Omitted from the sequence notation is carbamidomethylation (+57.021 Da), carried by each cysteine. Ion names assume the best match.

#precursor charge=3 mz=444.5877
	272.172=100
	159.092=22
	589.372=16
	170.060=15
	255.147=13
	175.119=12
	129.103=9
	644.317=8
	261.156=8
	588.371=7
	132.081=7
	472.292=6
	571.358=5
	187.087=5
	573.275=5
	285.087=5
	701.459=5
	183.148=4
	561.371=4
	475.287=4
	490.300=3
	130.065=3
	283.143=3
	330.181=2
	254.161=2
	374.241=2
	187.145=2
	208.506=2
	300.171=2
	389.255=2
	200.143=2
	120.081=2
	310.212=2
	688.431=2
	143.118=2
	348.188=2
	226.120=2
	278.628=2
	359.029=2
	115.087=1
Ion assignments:
y1+ +R	175.119
y2+ +P	272.172
y4+ +WD	573.275
y5+ +A	644.317
b3+ +KLF	389.255
b4+ +T	490.300
b5+ +V	589.372
b6+ +V	688.431
y2-H2O+	254.161
y2-NH3+	255.147
y4-NH3++	278.628
b4-H2O+	472.292
b5-H2O+	571.358
a5+	561.371
imm F	120.081
imm W	159.092
First choice: KLFTVVAWDPR (prob. 99%)
Elemental formula: C64H98N16O15
Mass error: +1.1 ppm
Share of listed intensity explained: 68%
Bond coverage: 7 of 10
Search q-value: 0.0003
Protein: Serine hydrolase BPHL (BPHL, Q86WA6)
Protein positions: 87-97
Organism: Homo sapiens
Measured neutral mass: 1330.741 Da
Order not fixed by the main ion series: K1-F3, W8-D9

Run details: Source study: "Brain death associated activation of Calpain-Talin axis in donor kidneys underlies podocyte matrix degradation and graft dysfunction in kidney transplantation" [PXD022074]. Sample origin: Homo sapiens. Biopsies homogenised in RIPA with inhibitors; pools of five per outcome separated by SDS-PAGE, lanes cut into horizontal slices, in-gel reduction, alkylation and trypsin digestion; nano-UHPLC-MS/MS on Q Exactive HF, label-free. Digestion: trypsin. The instrument used was Q Exactive HF.